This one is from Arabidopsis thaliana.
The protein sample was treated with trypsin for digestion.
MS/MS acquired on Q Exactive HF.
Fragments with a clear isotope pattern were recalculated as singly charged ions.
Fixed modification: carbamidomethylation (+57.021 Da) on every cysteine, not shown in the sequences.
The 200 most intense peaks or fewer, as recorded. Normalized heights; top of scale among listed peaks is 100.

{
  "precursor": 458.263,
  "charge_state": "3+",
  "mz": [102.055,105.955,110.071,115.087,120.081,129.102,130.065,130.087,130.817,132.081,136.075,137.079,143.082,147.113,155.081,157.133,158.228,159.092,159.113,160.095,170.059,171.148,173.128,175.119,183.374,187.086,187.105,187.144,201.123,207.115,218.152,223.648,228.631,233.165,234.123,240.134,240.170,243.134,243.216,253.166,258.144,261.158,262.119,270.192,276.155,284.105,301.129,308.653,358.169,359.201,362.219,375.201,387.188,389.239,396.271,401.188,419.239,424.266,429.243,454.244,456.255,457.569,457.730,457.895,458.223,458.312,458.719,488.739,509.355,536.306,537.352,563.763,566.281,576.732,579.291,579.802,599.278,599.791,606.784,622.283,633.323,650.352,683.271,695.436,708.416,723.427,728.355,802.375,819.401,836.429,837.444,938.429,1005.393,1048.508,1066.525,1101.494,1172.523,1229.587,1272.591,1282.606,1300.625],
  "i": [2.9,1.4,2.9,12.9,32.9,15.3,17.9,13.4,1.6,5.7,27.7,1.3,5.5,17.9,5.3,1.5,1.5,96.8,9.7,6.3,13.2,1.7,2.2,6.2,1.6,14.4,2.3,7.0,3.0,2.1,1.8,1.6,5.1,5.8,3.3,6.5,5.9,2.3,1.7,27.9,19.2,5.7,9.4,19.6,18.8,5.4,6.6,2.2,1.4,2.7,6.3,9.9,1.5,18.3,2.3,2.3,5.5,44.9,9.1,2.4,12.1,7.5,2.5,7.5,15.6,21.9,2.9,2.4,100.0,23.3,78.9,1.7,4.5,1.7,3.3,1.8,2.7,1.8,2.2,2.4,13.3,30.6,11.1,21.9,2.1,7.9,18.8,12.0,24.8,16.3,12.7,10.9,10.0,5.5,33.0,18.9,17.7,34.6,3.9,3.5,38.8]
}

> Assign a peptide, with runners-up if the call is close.
LRPGIWNFLEK [99%]

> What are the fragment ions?
imm. E (102.06); imm. F (120.08); y1-H2O (129.10); y1-NH3 (130.09); y1 (147.11); int. PG (155.08); imm. W (159.09); imm. W M+1 (160.10); b3-H2O²⁺ (175.12); int. FL-CO (233.17); int. NF-CO (234.12); int. LE (243.13); b2-NH3 (253.17); y2-H2O (258.14); int. FL (261.16); int. NF (262.12); b2 (270.19); y2 (276.16); int. WN (301.13); b6²⁺ (362.22); int. NFL (375.20); y3 (389.24); a4 (396.27); b7²⁺ (419.24); b4 (424.27); int. PGIW (454.24); a5 (509.36); y4 (536.31); b5 (537.35); y5-NH3 (633.32); y5 (650.35); a6 (695.44); b6 (723.43); y6-NH3 (819.40); y6 (836.43)

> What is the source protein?
RNA polymerase II C-terminal domain phosphatase-like 3 (CPL3, Q8LL04), residues 982 to 992 (shared; other genes: 3).

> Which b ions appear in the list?
b2, b4, b5, b6 and b7.

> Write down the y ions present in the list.
y1, y2, y3, y4, y5 and y6.

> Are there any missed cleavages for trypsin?
No, none.